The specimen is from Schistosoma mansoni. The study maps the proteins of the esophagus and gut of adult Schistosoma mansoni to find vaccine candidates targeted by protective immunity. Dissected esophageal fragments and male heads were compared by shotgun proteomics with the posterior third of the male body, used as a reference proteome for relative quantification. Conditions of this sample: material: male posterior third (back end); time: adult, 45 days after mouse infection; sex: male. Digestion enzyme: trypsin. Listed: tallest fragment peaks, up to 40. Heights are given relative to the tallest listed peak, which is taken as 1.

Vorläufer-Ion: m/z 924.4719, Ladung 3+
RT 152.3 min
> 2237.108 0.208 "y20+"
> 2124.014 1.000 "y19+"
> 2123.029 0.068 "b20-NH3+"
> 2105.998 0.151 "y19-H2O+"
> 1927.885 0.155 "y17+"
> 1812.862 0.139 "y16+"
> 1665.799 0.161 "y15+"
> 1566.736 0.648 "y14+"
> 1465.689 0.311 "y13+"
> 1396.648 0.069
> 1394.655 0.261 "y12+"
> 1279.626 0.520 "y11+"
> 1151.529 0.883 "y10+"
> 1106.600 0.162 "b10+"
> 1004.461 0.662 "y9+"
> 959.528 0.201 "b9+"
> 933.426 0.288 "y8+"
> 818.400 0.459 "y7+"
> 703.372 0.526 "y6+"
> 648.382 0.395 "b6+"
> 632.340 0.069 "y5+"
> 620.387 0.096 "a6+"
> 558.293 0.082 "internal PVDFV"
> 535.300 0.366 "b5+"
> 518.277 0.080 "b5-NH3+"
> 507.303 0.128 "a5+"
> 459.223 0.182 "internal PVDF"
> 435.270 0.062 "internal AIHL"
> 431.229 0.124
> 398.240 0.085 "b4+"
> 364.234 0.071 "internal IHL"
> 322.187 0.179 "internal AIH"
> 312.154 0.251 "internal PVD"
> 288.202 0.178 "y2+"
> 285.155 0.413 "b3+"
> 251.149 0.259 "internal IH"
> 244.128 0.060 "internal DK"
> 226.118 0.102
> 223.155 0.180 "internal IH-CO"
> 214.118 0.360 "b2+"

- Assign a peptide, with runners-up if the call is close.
  NVAIHLPVDFVTADKFADDANTEIR, secure

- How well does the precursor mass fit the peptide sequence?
  Expected m/z 924.4715; deviation +0.5 ppm.

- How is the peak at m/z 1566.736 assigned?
  At m/z 1566.736 the ion is y14+, which denotes the last 14 residues (TADKFADDANTEIR), charge 1+.

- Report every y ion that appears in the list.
  y2, y5, y6, y7, y8, y9, y10, y11, y12, y13, y14, y15, y16, y17, y19 and y20.

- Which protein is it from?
  Phosphoglycerate kinase (PGK, P41759), residues 275 to 299 (not unique: other genes encoding it, 1).